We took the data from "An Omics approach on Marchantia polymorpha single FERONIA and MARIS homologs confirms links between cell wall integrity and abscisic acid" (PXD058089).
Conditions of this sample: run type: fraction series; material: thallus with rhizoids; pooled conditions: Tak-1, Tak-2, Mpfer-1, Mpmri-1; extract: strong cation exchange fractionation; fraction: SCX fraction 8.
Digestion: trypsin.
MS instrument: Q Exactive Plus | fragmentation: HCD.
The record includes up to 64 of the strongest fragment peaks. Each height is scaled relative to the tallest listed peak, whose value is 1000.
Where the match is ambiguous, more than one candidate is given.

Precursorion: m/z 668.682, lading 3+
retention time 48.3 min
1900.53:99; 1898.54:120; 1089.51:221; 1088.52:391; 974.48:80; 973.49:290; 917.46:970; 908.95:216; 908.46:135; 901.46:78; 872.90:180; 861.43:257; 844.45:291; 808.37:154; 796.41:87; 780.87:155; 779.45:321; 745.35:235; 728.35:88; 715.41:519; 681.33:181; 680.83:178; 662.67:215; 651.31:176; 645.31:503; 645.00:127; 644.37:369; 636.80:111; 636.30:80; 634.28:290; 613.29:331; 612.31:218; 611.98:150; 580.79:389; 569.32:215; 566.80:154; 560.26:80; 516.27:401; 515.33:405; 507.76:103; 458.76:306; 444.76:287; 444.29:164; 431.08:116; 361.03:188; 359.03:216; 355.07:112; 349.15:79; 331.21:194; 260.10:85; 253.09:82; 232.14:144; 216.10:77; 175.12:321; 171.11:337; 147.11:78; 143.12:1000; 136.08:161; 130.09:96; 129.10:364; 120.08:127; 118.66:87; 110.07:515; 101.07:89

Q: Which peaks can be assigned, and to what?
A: 175.12 y1 +R, 232.14 y2 +G, 331.21 y3 +V, 444.29 y4 +I, 515.33 y5 +A, 644.37 y6 +E, 715.41 y7 +A, 844.45 y8 +E, 973.49 y9 +E, 1088.52 y10 +D, 613.29 y11++ +H, 796.41 y14++ +RPL, 917.46 y16++ +NQ, 611.98 y16+++, 645.00 y17+++ +V, 171.11 b2 +AV, 569.32 b5 +NQR, 779.45 b7 +PL, 458.76 b8++ +H, 516.27 b9++ +D, 580.79 b10++ +E, 645.31 b11++ +E, 680.83 b12++ +A, 745.35 b13++ +E, 780.87 b14++ +A, 908.46 y16-H2O++, 908.95 y16-NH3++, 507.76 b9-NH3++, 636.80 b11-NH3++, 143.12 a2, 662.67 parent-H2O+++, 253.09 int(HD), 101.07 imm(Q), 110.07 imm(H), 612.31 y16+++ iso1, 681.33 b12++ iso1

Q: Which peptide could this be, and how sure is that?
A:
- AVNQRPLHDEEAEAIVGR: 99%